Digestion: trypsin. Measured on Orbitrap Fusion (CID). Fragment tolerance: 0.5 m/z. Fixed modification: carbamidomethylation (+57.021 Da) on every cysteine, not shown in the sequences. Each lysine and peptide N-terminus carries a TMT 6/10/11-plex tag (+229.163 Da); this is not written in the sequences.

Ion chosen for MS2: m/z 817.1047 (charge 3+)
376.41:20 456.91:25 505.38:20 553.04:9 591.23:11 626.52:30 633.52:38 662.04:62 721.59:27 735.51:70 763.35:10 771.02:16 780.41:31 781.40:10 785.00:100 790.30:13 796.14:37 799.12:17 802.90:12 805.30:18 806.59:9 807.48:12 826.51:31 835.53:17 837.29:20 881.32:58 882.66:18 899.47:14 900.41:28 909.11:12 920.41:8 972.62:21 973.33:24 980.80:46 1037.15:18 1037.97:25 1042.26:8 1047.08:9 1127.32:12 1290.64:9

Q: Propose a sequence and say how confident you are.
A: HVQDQPLGM(+15.99)AFVTFQEK - 0.99

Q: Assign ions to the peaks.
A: 376.41 y1, 505.38 y2, 633.52 y3, 780.41 y4, 881.32 y5, 980.80 y6, 1042.26 y16^2, 837.29 b5, 553.04 b8^2, 626.52 b9^2, 662.04 b10^2, 735.51 b11^2, 785.00 b12^2, 835.53 b13^2, 909.11 b14^2, 973.33 b15^2, 1037.97 b16^2, 826.51 b13-H2O^2, 781.40 y4 13C

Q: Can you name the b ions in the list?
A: b5, b8, b9, b10, b11, b12, b13, b14, b15 and b16.

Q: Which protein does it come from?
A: Mechanosensitive cation channel TMEM63A (TMEM63A, O94886), residues 341 to 357.

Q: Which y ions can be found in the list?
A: y1, y2, y3, y4, y5, y6 and y16.